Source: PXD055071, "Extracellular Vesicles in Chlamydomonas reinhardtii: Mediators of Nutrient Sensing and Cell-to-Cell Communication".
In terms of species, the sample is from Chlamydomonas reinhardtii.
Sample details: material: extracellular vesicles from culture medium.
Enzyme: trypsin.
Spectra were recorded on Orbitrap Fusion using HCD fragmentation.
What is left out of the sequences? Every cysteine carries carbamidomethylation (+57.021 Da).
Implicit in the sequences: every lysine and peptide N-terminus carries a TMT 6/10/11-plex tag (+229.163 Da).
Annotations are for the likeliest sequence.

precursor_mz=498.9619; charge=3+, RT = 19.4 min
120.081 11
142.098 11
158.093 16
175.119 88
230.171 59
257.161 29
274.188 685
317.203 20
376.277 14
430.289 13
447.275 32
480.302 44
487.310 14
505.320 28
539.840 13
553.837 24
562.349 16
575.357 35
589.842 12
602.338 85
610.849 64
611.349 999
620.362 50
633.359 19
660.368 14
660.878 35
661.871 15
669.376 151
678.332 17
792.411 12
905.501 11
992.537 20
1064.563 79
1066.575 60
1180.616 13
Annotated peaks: y1 175.119; y2 274.188; y5^2 447.275; y8^2 589.842; b1 317.203; b2 430.289; b3 487.310; b4 602.338; b5^2 480.302; b6^2 553.837; b7^2 611.349; b8^2 660.878; y1-NH3 158.093; y2-NH3 257.161; int(DKF) 620.362; imm. F 120.081; tag ion 230.171
Possible sequences:
* SLGDKFDVR (secure, 99%)
Mods: only the fixed ones; Elemental formula: C61[13C]8H113N15[15N]2O19; Explained intensity: 79%; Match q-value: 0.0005; Taxon: Chlamydomonas reinhardtii; Precursor neutral mass: 1493.864 Da; Order not shown by the fragments: none